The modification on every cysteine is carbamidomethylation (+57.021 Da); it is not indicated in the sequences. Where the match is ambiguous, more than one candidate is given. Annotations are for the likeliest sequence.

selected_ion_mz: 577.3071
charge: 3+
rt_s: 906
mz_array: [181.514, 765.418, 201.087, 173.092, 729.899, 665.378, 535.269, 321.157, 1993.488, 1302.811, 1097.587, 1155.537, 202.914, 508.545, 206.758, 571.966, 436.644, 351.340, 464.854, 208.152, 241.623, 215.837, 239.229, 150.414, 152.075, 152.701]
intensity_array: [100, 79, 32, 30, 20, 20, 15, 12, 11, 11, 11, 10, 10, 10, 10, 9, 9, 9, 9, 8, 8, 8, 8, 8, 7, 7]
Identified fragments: 665.378: y_14^2, 729.899: y_15^2 +E, 765.418: y_16^2 +A, 201.087: b_2 +AE, 535.269: b_11^2, 173.092: a_2
Plausible peptides:
* AEAEAARGELAATVAATK [uncertain, 60%]

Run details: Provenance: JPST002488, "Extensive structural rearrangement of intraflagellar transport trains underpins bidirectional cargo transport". The sample was prepared from Chlamydomonas reinhardtii. Sample details: strain: CC-4422 (dhc1b-3, mt+); genotype: dhc1b-3 temperature-sensitive dynein-2 heavy chain mutant; material: cilia; treatment: 34 °C for 10 hours, in situ DSSO cross-linking; medium: Tris-acetate-phosphate (TAP); extract: DSSO cross-linked peptides, size exclusion chromatography fraction; fraction: SEC A2. Proteolytic enzyme: trypsin. Instrument | Orbitrap Eclipse.